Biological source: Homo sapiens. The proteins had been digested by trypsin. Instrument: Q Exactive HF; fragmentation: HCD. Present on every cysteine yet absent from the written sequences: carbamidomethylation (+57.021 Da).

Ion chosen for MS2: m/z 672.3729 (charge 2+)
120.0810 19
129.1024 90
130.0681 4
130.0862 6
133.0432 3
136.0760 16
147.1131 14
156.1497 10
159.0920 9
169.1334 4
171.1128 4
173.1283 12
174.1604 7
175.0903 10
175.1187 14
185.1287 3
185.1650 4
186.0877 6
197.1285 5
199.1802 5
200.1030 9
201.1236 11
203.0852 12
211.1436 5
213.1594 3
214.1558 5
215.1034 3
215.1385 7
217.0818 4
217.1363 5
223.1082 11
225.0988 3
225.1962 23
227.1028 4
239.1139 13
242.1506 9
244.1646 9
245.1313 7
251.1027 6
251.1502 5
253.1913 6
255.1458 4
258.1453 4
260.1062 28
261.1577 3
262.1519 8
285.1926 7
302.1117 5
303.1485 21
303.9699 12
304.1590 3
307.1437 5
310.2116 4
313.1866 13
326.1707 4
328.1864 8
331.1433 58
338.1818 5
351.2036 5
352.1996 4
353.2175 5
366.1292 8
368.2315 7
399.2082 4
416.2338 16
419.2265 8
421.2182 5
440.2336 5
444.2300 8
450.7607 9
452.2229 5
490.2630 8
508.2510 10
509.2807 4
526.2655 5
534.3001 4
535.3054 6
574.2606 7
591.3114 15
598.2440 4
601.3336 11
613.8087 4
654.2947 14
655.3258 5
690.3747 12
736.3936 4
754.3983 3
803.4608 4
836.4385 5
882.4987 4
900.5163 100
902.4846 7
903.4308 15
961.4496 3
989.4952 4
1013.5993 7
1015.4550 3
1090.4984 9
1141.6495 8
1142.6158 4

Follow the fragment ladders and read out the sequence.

Precursor: m/z 672.3729; charge: 2+; neutral mass: 1342.731 Da.

y-ion ladder, read starting at the C-terminus, from H2O plus a proton (19.018):
y1 147.1131: +128.0953 = K
y ion 419.2265: +272.1134 = a gap, left open
y ion 490.2630: +71.0365 = A
y ion 591.3114: +101.0484 = T
y ion 690.3747: +99.0633 = V
y ion 803.4608: +113.0861 = L/I
y ion 900.5163: +97.0555 = P
y ion 1013.5993: +113.0830 = L/I
y ion 1141.6495: +128.0502 = a gap consistent with Q, or A + G
Last y -> MH+ (whole peptide): 202.09 = a gap consistent with A + M, or T + T

In the b series, reading runs from the N-terminus and begins at a proton (1.007):
b2 203.0852: +202.0779 = a gap consistent with A + M, or D + S, or T + T
b3 260.1062: +57.0210 = G
b4 331.1433: +71.0371 = A
b5 444.2300: +113.0867 = L/I

Result: [202.0779 Da]GALPLVTA[272.1134 Da]K, incomplete where a mass is shown. Any L could be I.

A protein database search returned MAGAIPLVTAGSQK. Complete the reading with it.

The gap of 202.0779 is MA, calculated 202.078.
The gap of 272.1134 is GSQ, calculated 272.112.
The whole peptide comes to 1342.728 Da, against 1342.731 measured.

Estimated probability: 99%
Labelled peaks: y1 +K = 147.1131, y4 +GSQ = 419.2265, y5 +A = 490.2630, y6 +T = 591.3114, y7 +V = 690.3747, y8 +L = 803.4608, y9 +P = 900.5163, y9^2 = 450.7607, y10 +I = 1013.5993, y12 +GA = 1141.6495, b2 +MA = 203.0852, b3 +G = 260.1062, b4 +A = 331.1433, b5 +I = 444.2300, y1-H2O = 129.1024, y1-NH3 = 130.0862, y2-NH3 = 258.1453, y9-H2O = 882.4987, a2 = 175.0903, a4 = 303.1485, a5 = 416.2338, internal-AGA = 200.1030, internal-GAI = 242.1506, internal-PLV = 310.2116, internal-AGAI = 313.1866